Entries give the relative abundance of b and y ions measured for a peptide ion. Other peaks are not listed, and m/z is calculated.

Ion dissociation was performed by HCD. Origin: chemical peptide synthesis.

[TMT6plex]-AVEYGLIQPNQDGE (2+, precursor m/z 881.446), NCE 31
148.060 -> I=1 (y1)
301.207 -> I=2 (b1)
400.276 -> I=8 (b2)
448.167 -> I=10 (y4)
529.318 -> I=16 (b3)
562.210 -> I=6 (y5)
659.263 -> I=77 (y6)
692.382 -> I=13 (b4)
749.403 -> I=28 (b5)
787.322 -> I=5 (y7)
862.487 -> I=75 (b6)
975.571 -> I=72 (b7)
1103.630 -> I=100 (b8)
1314.725 -> I=4 (b10)

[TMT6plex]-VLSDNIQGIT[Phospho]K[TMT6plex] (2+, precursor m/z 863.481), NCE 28
329.239 -> I=47 (b1)
376.276 -> I=100 (y1)
442.323 -> I=36 (b2)
529.355 -> I=14 (b3)
644.382 -> I=58 (b4)
727.395 -> I=6 (y4)
758.425 -> I=26 (b5)
855.454 -> I=10 (y5)
871.509 -> I=30 (b6)
999.567 -> I=23 (b7)
1056.589 -> I=10 (b8)
1082.581 -> I=11 (y7)
1169.673 -> I=18 (b9)
1397.724 -> I=6 (y10)

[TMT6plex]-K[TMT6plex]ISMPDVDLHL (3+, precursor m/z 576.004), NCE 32
132.102 -> I=1 (y1)
269.161 -> I=20 (y2)
294.218 -> I=2 (b1(2+))
350.760 -> I=1 (b2(2+))
382.245 -> I=7 (y3)
394.276 -> I=5 (b3(2+))
459.796 -> I=9 (b4(2+))
565.836 -> I=25 (b6(2+))
587.428 -> I=1 (b1)
596.340 -> I=2 (y5)
615.370 -> I=5 (b7(2+))
672.883 -> I=100 (b8(2+))
729.426 -> I=22 (b9(2+))
918.585 -> I=2 (b4)
1344.760 -> I=1 (b8)

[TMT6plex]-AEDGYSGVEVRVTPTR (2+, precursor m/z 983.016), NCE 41
175.119 -> I=34 (y1)
276.167 -> I=2 (y2)
301.207 -> I=39 (b1)
373.219 -> I=17 (y3)
430.250 -> I=38 (b2)
474.267 -> I=9 (y4)
545.277 -> I=100 (b3)
557.322 -> I=3 (y10(2+))
573.336 -> I=11 (y5)
600.838 -> I=2 (y11(2+))
602.298 -> I=19 (b4)
682.370 -> I=2 (y12(2+))
696.852 -> I=8 (b11(2+))
710.881 -> I=45 (y13(2+))
746.386 -> I=2 (b12(2+))
765.362 -> I=16 (b5)
796.910 -> I=1 (b13(2+))
828.505 -> I=6 (y7)
852.394 -> I=9 (b6)
895.960 -> I=5 (b15(2+))
909.415 -> I=21 (b7)
957.548 -> I=3 (y8)
1008.484 -> I=12 (b8)
1137.526 -> I=16 (b9)
1236.595 -> I=4 (b10)
1420.754 -> I=2 (y13)

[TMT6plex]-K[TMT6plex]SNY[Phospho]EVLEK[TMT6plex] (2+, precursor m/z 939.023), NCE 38
376.276 -> I=100 (y1)
505.318 -> I=39 (y2)
580.791 -> I=9 (b5(2+))
587.428 -> I=59 (b1)
618.402 -> I=36 (y3)
630.326 -> I=8 (b6(2+))
674.460 -> I=10 (b2)
686.868 -> I=6 (b7(2+))
717.471 -> I=15 (y4)
788.503 -> I=17 (b3)
846.513 -> I=9 (y5)
1031.533 -> I=6 (b4)
1089.543 -> I=11 (y6)
1160.575 -> I=14 (b5)
1203.586 -> I=9 (y7)
1259.644 -> I=13 (b6)
1290.618 -> I=25 (y8)
1372.728 -> I=14 (b7)
1501.770 -> I=13 (b8)

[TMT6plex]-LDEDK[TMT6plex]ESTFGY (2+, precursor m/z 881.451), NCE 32
182.081 -> I=5 (y1)
239.103 -> I=4 (y2)
343.254 -> I=28 (b1)
386.171 -> I=3 (y3)
458.281 -> I=69 (b2)
530.308 -> I=15 (b5(2+))
587.324 -> I=20 (b3)
594.829 -> I=53 (b6(2+))
638.345 -> I=38 (b7(2+))
688.869 -> I=64 (b8(2+))
702.351 -> I=100 (b4)
762.403 -> I=62 (b9(2+))
790.914 -> I=67 (b10(2+))
1060.551 -> I=67 (y7)
1175.578 -> I=16 (y8)
1188.651 -> I=6 (b6)
1275.683 -> I=5 (b7)
1304.621 -> I=28 (y9)
1376.731 -> I=4 (b8)
1419.648 -> I=23 (y10)

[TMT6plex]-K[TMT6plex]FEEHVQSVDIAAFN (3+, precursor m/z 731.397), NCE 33
133.061 -> I=22 (y1)
280.129 -> I=25 (y2)
351.166 -> I=2 (y3)
496.794 -> I=3 (b4(2+))
565.324 -> I=25 (b5(2+))
587.428 -> I=2 (b1)
614.858 -> I=25 (b6(2+))
678.887 -> I=25 (b7(2+))
722.403 -> I=14 (b8(2+))
771.938 -> I=8 (b9(2+))
829.451 -> I=100 (b10(2+))
863.539 -> I=2 (b3)
885.993 -> I=16 (b11(2+))
921.512 -> I=20 (b12(2+))
957.030 -> I=6 (b13(2+))
992.582 -> I=3 (b4)
1129.641 -> I=2 (b5)
1228.709 -> I=2 (b6)

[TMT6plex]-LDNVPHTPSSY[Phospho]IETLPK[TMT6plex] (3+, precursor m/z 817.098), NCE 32
343.254 -> I=4 (b1)
376.276 -> I=12 (y1)
453.256 -> I=20 (b6(2+))
458.281 -> I=10 (b2)
473.328 -> I=100 (y2)
503.780 -> I=28 (b7(2+))
552.306 -> I=3 (b8(2+))
572.324 -> I=11 (b3)
586.413 -> I=13 (y3)
586.812 -> I=3 (y7(2+))
595.822 -> I=8 (b9(2+))
630.328 -> I=4 (y8(2+))
639.338 -> I=2 (b10(2+))
671.393 -> I=38 (b4)
687.460 -> I=18 (y4)
722.370 -> I=21 (y10(2+))
760.853 -> I=11 (b11(2+))
768.445 -> I=6 (b5)
772.894 -> I=4 (y11(2+))
881.916 -> I=11 (b13(2+))
889.950 -> I=7 (y13(2+))
905.504 -> I=15 (b6)
932.440 -> I=5 (b14(2+))
988.982 -> I=5 (b15(2+))
1006.552 -> I=17 (b7)
1172.617 -> I=3 (y7)
1259.649 -> I=4 (y8)
1346.681 -> I=2 (y9)
1443.733 -> I=6 (y10)

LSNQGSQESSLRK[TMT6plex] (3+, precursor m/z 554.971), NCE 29
201.123 -> I=8 (b2)
315.166 -> I=3 (b3)
366.750 -> I=2 (y4(2+))
410.266 -> I=7 (y5(2+))
443.225 -> I=5 (b4)
474.787 -> I=6 (y6(2+))
500.246 -> I=2 (b5)
538.817 -> I=9 (y7(2+))
582.333 -> I=18 (y8(2+))
610.843 -> I=100 (y9(2+))
674.873 -> I=32 (y10(2+))
731.894 -> I=31 (y11(2+))
775.410 -> I=32 (y12(2+))

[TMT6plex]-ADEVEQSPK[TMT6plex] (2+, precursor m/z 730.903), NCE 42
301.207 -> I=21 (b1)
376.276 -> I=44 (y1)
416.234 -> I=64 (b2)
473.328 -> I=100 (y2)
545.277 -> I=62 (b3)
560.361 -> I=32 (y3)
644.345 -> I=30 (b4)
688.419 -> I=15 (y4)
773.388 -> I=49 (b5)
817.462 -> I=16 (y5)
901.446 -> I=38 (b6)
988.478 -> I=19 (b7)

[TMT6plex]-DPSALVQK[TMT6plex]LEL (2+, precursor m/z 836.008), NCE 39
345.197 -> I=100 (b1)
442.250 -> I=3 (b2)
529.282 -> I=9 (b3)
600.319 -> I=23 (b4)
649.398 -> I=17 (b8(2+))
705.940 -> I=7 (b9(2+))
713.403 -> I=25 (b5)
731.486 -> I=9 (y4)
770.461 -> I=8 (b10(2+))
812.472 -> I=14 (b6)
859.545 -> I=11 (y5)
940.530 -> I=7 (b7)
958.613 -> I=8 (y6)
1071.698 -> I=3 (y7)
1142.735 -> I=3 (y8)
1229.767 -> I=2 (y9)
1326.819 -> I=12 (y10)